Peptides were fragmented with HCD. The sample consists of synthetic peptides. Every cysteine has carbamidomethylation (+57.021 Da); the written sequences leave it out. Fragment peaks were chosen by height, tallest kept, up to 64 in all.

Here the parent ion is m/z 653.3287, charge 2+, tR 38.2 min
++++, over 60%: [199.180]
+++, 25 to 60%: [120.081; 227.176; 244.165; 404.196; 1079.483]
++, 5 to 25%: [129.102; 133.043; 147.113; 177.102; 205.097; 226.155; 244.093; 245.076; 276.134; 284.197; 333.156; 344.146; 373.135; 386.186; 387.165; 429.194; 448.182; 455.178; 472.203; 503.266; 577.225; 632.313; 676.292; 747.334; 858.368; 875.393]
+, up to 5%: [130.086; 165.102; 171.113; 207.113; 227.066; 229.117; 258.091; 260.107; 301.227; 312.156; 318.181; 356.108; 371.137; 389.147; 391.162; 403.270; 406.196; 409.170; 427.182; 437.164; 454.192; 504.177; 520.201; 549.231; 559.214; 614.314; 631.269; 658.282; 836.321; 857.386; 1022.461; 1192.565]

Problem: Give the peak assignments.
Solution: 120.081: imm. F, 129.102: y1-H2O, 130.086: y1-NH3, 133.043: imm. C(cam), 147.113: y1, 171.113: int(LG), 177.102: int(GF-CO), 199.180: a2, 205.097: int(GF), 226.155: y2-H2O, 227.066: int(DE-H2O), 227.176: b2, 229.117: int(EV), 244.093: int(QD), 244.165: y2, 245.076: int(DE), 258.091: int(CP), 260.107: int(VC), 276.134: int(FQ), 284.197: b3, 318.181: int(LGF), 333.156: int(GFQ), 344.146: int(DEV), 371.137: int(EVC-H2O), 373.135: int(QDE), 386.186: y3-H2O, 389.147: int(EVC), 391.162: int(FQD), 404.196: y3, 429.194: y7-H2O++, 448.182: int(GFQD), 472.203: int(QDEV), 503.266: y4, 504.177: int(DEVC), 520.201: int(FQDE), 632.313: y5, 747.334: y6, 857.386: y7-H2O, 858.368: y7-NH3, 875.393: y7, 1022.461: y8, 1079.483: y9, 1192.565: y10

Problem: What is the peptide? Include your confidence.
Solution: LLGFQDEVCPK
Confidence: 0.99
Could also be: n/a

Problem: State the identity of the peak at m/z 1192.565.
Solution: m/z 1192.565 is y10: the last 10 residues (LGFQDEVCPK), charge 1+.